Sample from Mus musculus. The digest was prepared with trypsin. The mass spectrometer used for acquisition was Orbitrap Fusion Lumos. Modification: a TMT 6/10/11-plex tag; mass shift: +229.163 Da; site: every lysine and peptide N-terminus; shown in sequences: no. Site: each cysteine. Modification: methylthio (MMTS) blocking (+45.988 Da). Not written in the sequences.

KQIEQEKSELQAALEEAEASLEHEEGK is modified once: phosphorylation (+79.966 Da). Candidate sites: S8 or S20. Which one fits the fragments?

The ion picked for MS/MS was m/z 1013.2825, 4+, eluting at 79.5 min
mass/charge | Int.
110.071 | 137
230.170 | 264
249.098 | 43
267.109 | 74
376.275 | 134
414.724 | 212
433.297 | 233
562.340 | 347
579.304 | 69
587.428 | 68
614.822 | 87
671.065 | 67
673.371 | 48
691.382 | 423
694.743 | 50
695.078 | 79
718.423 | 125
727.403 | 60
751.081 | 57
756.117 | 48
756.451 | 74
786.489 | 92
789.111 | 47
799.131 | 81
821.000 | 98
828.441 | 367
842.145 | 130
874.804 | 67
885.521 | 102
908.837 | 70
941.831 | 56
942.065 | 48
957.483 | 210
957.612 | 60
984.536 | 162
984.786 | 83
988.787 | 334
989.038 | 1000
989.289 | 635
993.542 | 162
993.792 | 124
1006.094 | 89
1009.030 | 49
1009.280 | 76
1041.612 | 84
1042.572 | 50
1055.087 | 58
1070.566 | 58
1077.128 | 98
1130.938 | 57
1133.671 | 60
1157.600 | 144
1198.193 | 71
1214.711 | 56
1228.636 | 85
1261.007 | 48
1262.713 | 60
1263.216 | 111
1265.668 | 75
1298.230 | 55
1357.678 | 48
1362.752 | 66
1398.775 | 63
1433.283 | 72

The observation of y9++ at 614.822, y8 at 1157.600 and y9 at 1228.636 is consistent with S8 and inconsistent with S20. S8 is the modified position, so the peptide reads KQIEQEKS[+79.9663]ELQAALEEAEASLEHEEGK.

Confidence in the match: 99%
Peak labels: y1 376.275; y2 433.297; y3 562.340; y4 691.382; y5 828.441; y5++ 414.724; y6 957.483; y7 1070.566; y8 1157.600; y8++ 579.304; y9 1228.636; y9++ 614.822; y10 1357.678; b1 587.428; b4 957.612; b6 1214.711; b7++ 786.489; b11++ 1055.087; b12+++ 727.403; b13+++ 751.081; b16+++ 874.804; y4-H2O 673.371; b8-H3PO4++ 821.000; b9-H3PO4++ 885.521; b10-H3PO4++ 942.065; b11-H3PO4++ 1006.094; b12-H3PO4++ 1041.612; b13-H3PO4++ 1077.128; b14-H3PO4++ 1133.671; b15-H3PO4++ 1198.193; b16-H3PO4++ 1262.713; b17-H3PO4++ 1298.230; b18-H3PO4++ 1362.752; p-H3PO4++++ 988.787; p-NH3++++ 1009.030; int. EH-H2O 249.098; int. EH 267.109; imm H 110.071; whole tag 230.170; p-H3PO4++++ M+1 989.038; p-H3PO4++++ M+2 989.289; p-NH3++++ M+1 1009.280; b16-H3PO4++ M+1 1263.216